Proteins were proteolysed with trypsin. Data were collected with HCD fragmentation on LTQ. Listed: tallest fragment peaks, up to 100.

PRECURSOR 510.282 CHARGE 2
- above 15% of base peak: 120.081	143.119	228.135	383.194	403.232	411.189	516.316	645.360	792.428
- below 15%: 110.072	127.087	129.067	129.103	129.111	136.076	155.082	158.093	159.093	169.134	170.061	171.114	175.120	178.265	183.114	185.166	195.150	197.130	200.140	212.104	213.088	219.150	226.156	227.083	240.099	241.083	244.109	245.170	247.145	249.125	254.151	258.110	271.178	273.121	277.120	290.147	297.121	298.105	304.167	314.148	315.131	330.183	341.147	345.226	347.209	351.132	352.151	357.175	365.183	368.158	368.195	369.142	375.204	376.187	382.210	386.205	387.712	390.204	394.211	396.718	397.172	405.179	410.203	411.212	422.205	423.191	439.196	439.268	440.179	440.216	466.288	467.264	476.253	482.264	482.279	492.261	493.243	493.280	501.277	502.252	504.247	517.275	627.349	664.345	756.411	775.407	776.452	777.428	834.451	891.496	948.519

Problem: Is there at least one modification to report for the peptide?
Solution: No modification to report.

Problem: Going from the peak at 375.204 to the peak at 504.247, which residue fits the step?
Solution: The residue mass of glutamate (E) is 129.043, which matches the gap of 129.043.

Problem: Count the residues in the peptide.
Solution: 9 residues long.

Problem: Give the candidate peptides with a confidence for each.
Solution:
* AGVFELLDR	very high, 99%

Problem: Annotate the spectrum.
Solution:
- 175.120: y1
- 290.147: y2
- 403.232: y3
- 516.316: y4
- 645.360: y5
- 792.428: y6
- 396.718: y6^2+
- 891.496: y7
- 948.519: y8
- 129.067: b2
- 228.135: b3
- 375.204: b4
- 504.247: b5
- 158.093: y1-NH3
- 273.121: y2-NH3
- 386.205: y3-NH3
- 627.349: y5-H2O
- 775.407: y6-NH3
- 387.712: y6-H2O^2+
- 200.140: a3
- 347.209: a4
- 476.253: a5
- 501.277: precursor-H2O^2+
- 219.150: VF-CO internal
- 247.145: VF internal
- 249.125: FE-CO internal
- 277.120: FE internal
- 304.167: GVF internal
- 376.187: VFE internal
- 390.204: FEL internal
- 120.081: imm. F

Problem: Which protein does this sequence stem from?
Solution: Transcription antitermination protein NusB (nusB, Q2KA07), residues 107 to 115.